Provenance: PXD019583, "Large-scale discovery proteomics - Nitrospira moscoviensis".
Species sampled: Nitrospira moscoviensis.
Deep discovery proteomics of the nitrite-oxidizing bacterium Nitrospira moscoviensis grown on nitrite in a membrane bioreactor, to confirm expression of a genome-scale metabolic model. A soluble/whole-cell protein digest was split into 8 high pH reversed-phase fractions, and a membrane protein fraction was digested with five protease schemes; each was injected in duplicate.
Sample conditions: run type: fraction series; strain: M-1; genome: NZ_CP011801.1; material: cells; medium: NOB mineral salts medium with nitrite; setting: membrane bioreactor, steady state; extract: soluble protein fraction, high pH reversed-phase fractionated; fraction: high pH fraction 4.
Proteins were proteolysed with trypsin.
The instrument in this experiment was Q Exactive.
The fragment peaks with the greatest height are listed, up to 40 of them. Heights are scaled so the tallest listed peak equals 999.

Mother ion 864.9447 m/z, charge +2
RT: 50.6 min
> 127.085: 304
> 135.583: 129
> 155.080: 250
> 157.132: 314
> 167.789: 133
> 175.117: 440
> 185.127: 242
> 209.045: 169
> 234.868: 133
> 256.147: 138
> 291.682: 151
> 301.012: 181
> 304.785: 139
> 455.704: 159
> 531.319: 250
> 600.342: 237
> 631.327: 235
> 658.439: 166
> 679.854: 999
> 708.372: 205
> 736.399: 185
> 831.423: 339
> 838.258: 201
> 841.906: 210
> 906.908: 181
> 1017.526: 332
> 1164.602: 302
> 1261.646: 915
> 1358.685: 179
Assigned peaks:
y1 +R	175.117
y4 +EVK	531.319
y7 +NAD	831.423
y9 +SV	1017.526
y10 +F	1164.602
y11 +P	1261.646
y11^2	631.327
y12 +P	1358.685
y12^2	679.854
y13^2 +G	708.372
b2 +LA	185.127
a2	157.132
internal-GP-CO	127.085
internal-GP	155.080
ID: LAEGPPFSVNADEVKR (confidence 99%)
Modified residues: none
Molecular formula: C76H121N21O25
Calculated mass: 1727.8842 Da
Bonds covered: 9 of 15
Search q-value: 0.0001
Neutral mass: 1727.875 Da
Order not shown by the fragments: L1-A2, S8-V9, N10-D12, E13-K15